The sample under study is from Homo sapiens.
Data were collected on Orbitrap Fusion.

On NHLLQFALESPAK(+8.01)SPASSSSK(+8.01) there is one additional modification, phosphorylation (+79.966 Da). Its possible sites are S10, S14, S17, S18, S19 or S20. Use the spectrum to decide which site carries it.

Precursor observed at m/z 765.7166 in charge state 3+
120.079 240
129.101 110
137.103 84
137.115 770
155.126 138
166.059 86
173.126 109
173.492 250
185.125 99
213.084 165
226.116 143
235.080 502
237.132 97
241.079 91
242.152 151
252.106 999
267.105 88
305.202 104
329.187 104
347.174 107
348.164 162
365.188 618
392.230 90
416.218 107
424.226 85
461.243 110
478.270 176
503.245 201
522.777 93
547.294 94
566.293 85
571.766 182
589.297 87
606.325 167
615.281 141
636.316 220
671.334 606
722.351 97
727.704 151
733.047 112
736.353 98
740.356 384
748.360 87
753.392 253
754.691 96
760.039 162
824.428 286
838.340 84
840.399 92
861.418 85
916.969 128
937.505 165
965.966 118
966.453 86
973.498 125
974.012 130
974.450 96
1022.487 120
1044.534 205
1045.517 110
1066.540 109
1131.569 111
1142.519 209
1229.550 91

The modification is assigned to S14: NHLLQFALESPAK(+8.01)S(+79.97)PASSSSK(+8.01). y5 at 503.245, y7 at 671.334 and b15++ at 861.418 can be explained by S14 but not by S17. The assignment to S14 agrees with y11++ at 571.766, y9 at 974.450 and y11 at 1142.519, while the assignment to S10 does not. Supporting ion data: y4 at 416.218, y5 at 503.245 and y7 at 671.334. Fit: S14, not S18.

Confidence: almost certain
Annotation:
155.126 → y1
242.152 → y2
329.187 → y3
416.218 → y4
503.245 → y5
671.334 → y7
838.340 → y8
974.450 → y9
1142.519 → y11
571.766 → y11++
1229.550 → y12
615.281 → y12++
736.353 → y14++
965.966 → y18++
1022.487 → y19++
252.106 → b2
365.188 → b3
478.270 → b4
606.325 → b5
753.392 → b6
824.428 → b7
937.505 → b8
1066.540 → b9
861.418 → b15++
137.115 → y1-H2O
740.356 → y8-H3PO4
1044.534 → y11-H3PO4
522.777 → y11-H3PO4++
1131.569 → y12-H3PO4
566.293 → y12-H3PO4++
916.969 → y18-H3PO4++
973.498 → y19-H3PO4++
235.080 → b2-NH3
347.174 → b3-H2O
348.164 → b3-NH3
461.243 → b4-NH3
589.297 → b5-NH3
733.047 → p-H3PO4+++
760.039 → p-NH3+++
185.125 → internal-AL
305.202 → internal-PAK(+8.01)
392.230 → internal-SPAK(+8.01)
120.079 → Imm-F
966.453 → y18++ isotope
974.012 → y19-H3PO4++ isotope